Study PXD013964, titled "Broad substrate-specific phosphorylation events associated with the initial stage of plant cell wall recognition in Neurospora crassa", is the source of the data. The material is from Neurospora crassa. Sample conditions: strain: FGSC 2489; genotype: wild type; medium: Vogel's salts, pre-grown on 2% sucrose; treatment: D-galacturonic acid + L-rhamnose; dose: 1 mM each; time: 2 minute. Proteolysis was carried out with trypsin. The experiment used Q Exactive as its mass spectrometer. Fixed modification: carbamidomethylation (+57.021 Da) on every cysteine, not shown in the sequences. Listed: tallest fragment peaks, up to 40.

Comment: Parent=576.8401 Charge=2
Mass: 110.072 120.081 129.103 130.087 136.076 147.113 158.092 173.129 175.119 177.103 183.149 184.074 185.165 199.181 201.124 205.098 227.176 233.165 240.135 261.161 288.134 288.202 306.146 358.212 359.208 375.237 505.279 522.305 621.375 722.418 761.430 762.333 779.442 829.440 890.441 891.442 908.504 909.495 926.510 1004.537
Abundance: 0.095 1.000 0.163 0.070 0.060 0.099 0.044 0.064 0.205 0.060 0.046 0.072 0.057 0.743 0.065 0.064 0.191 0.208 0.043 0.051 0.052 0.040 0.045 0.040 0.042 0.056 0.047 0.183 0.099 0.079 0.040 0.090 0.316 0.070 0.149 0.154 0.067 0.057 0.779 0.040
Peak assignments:
immonium F	120.081
y1-NH3	158.092
internal TV-CO	173.129
y1	175.119
internal FG-CO	177.103
a2	199.181
internal TV	201.124
internal FG	205.098
b2	227.176
internal IF-CO	233.165
internal IF	261.161
internal FGT-H2O	288.134
y2	288.202
internal FGT	306.146
y3-NH3	358.212
y3	375.237
y4-NH3	505.279
y4	522.305
y5	621.375
y6	722.418
y7-H2O	761.430
y7	779.442
y8-H2O	908.504
y8	926.510
Candidate peptides:
- LIFGTVFSLR, 0.99
Modifications: none
Theoretical neutral mass: 1151.6703 Da
Precursor error: -4.0 ppm
Matched intensity: 78%
Cleavages seen: 8 of 9
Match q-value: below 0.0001
Protein: Trafficking protein particle complex subunit (NCU06176, U9W838)
Position in protein: 77-86
Organism: Neurospora crassa
Observed mass: 1151.666 Da
Order not shown by the fragments: none